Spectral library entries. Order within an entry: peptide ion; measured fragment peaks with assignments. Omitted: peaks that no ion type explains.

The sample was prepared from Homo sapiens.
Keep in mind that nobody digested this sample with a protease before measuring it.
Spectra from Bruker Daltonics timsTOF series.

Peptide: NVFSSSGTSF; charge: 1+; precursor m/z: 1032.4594
361.181 56 b3
480.202 27 y5-18
481.197 15 y5-18 isotope
498.215 49 y5
499.226 22 y5 isotope
517.234 50 b5-18
535.247 28 b5
567.236 51 y6-18
585.248 34 y6
604.270 12 b6-18
654.266 56 y7-18
661.289 51 b7-18
672.278 79 y7
679.298 26 b7
752.346 18 a8
762.339 67 b8-18
780.350 86 b8
781.341 14 b8 isotope
801.335 46 y8-18
819.346 98 y8
849.367 80 b9-18
867.377 34 b9
1014.444 100 precursor-18
Certainty: 99%

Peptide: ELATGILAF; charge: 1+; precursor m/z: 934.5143
243.131 8 b2
272.154 2 int(TGI)
343.192 9 int(LATG)
355.226 15 int(GILA)
397.204 9 b4-18
415.215 6 b4
454.224 38 b5-18
463.286 9 y4
472.236 54 b5
557.322 42 a6
567.311 42 b6-18
585.319 100 b6
670.403 18 a7
680.396 28 b7-18
698.403 47 b7
741.434 6 a8
751.431 12 b8-18
769.439 17 b8
Certainty: 95%